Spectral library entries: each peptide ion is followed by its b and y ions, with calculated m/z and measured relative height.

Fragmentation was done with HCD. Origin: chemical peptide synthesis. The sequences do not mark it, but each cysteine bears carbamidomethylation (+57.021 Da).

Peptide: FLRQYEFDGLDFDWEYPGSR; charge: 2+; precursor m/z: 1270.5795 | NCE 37
1646.749 (36) b13
1441.638 (44) y12
1384.653 (30) b11
1156.506 (54) y9
1099.521 (87) b8
894.410 (100) y7
837.425 (15) b6
579.289 (50) y5
417.261 (26) b3
416.225 (43) y4
261.160 (17) b2
175.119 (41) y1

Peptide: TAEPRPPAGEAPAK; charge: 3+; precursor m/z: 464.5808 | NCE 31
837.446 (8) y9
645.844 (19) y13²⁺
610.325 (40) y12²⁺
572.304 (2) y6
545.804 (100) y11²⁺
497.277 (2) y10²⁺
419.227 (1) y9²⁺
386.240 (7) y4
315.203 (15) y3
302.135 (4) b3
218.150 (3) y2
173.092 (33) b2
147.113 (10) y1

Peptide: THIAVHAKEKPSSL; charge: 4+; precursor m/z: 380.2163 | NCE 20
730.399 (1) b7
660.356 (1) y6
659.362 (1) b6
640.372 (1) y12²⁺
583.830 (4) y11²⁺
558.320 (1) b10²⁺
548.311 (2) y10²⁺
531.314 (1) y5
522.303 (3) b5
498.777 (3) y9²⁺
494.272 (1) b9²⁺
472.937 (4) y13³⁺
462.921 (100) b13³⁺
433.910 (7) b12³⁺
430.248 (2) y8²⁺
429.751 (1) b8²⁺
427.250 (3) y12³⁺
423.235 (6) b4
404.900 (1) b11³⁺
403.219 (1) y4
389.556 (1) y11³⁺
372.549 (1) b10³⁺
365.703 (1) b7²⁺
352.198 (3) b3
332.854 (1) y9³⁺
330.682 (2) y6²⁺
330.185 (5) b6²⁺
329.851 (1) b9³⁺
286.836 (1) b8³⁺
239.114 (12) b2
219.134 (2) y2
132.102 (16) y1
110.071 (3) imm H